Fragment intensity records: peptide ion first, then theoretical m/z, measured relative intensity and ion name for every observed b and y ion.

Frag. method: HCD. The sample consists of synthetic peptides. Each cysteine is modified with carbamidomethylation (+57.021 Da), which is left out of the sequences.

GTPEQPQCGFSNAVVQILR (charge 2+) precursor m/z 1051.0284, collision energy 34
159.076	3	b2
175.119	44	y1
256.129	3	b3
288.203	12	y2
385.172	4	b4
401.287	12	y3
513.230	3	b5
529.346	21	y4
628.414	23	y5
727.482	13	y6
794.917	9	y14++
798.520	13	y7
912.562	15	y8
999.595	29	y9
1022.518	7	y18++
1146.663	10	y10
1203.684	46	y11
1363.715	40	y12
1491.774	14	y13
1588.826	100	y14
1716.885	3	y15

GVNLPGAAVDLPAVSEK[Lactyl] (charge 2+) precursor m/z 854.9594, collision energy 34
157.097	29	b2
271.140	100	b3
348.177	2	y2
384.224	7	b4
435.209	16	y3
481.277	1	b5
515.277	4	y9++
534.277	5	y4
586.314	2	y11++
605.314	2	y5
609.336	2	b7
663.351	10	y13++
680.373	2	b8
702.367	49	y6
815.451	20	y7
930.478	17	y8
1029.546	11	y9
1100.583	13	y10
1171.620	4	y11
1228.642	10	y12
1325.695	47	y13

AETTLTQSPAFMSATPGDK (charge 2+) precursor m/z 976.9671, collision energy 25
201.087	4	b2
403.182	7	b4
416.214	67	y4
516.266	21	b5
517.262	19	y5
588.299	6	y6
617.314	7	b6
675.331	19	y7
745.373	5	b7
806.371	15	y8
826.403	5	y16++
832.405	17	b8
953.440	5	y9
1121.530	100	y11
1208.562	80	y12
1278.604	6	b12
1336.620	33	y13
1437.668	72	y14
1537.720	6	b15
1550.752	8	y15

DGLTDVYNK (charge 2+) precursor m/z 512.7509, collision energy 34
147.113	26	y1
173.056	30	b2
261.156	61	y2
286.140	17	b3
370.185	1	y6++
387.187	8	b4
424.219	50	y3
502.214	3	b5
523.287	36	y4
638.314	46	y5
739.362	100	y6
852.446	11	y7
909.468	2	y8

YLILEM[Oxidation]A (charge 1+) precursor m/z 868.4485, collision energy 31
237.090	60	y2
277.155	100	b2
366.133	22	y3
390.239	54	b3
479.217	13	y4
503.323	8	b4
592.301	7	y5
632.365	6	b5

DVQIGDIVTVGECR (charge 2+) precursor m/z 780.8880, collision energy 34
175.119	15	y1
215.103	40	b2
335.150	20	y2
343.161	62	b3
456.245	7	b4
464.192	3	y3
513.267	4	b5
521.214	34	y4
620.282	12	y5
628.294	6	b6
721.330	43	y6
741.378	3	b7
820.398	45	y7
933.482	33	y8
1048.509	20	y9
1105.531	100	y10
1218.615	40	y11
1226.626	1	b12
1346.673	4	y12